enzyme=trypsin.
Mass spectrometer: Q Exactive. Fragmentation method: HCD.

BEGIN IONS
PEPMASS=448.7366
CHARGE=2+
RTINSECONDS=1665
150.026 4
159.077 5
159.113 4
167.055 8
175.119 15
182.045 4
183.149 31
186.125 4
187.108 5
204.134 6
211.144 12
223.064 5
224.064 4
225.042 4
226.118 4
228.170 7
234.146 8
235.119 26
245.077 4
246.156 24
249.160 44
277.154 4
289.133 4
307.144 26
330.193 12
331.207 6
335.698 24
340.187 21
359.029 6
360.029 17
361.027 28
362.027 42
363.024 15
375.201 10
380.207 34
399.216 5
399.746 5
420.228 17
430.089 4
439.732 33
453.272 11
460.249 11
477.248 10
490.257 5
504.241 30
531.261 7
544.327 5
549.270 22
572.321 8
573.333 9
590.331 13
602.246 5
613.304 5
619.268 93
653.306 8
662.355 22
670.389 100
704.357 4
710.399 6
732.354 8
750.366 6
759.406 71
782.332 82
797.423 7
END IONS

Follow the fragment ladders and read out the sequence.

The uncharged mass of the precursor at m/z 448.7366 (2+) is 895.459 Da.

In the y series, reading runs from the C-terminus and begins at water plus a proton (19.018):
y2 307.144: +288.126 = maybe C(+57.02) + K; order not shown
y3 420.228: +113.084 = L/I
y4 549.270: +129.042 = E
y5 662.355: +113.085 = L/I
y6 759.406: +97.051 = P
Remainder from the last y ion to MH+: 137.06 = H

We read the b series from the N-terminus, starting from a proton (1.007):
b2 235.119: +234.112 = maybe A + Y, or F + S, or H + P; order not shown
b4 477.248: +242.129 = maybe E + L/I, or K + N; order not shown
b5 590.331: +113.083 = L/I
b6 750.366: +160.035 = C(+57.02)
MH+ minus water minus the last b ion: 128.09 = K

The match is HPIELC(+57.02)K (calculated mass 895.459 Da). The ladders do not distinguish L from I.

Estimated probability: 99%
Annotation:
307.144,y2
420.228,y3
549.270,y4
662.355,y5
759.406,y6
380.207,y6^2+
235.119,b2
477.248,b4
590.331,b5
750.366,b6
289.133,y2-18
531.261,y4-18
330.193,b3-18
572.321,b5-18
732.354,b6-18
439.732,prec-18^2+
340.187,PIE internal
453.272,PIEL internal
613.304,PIELC(+57.02) internal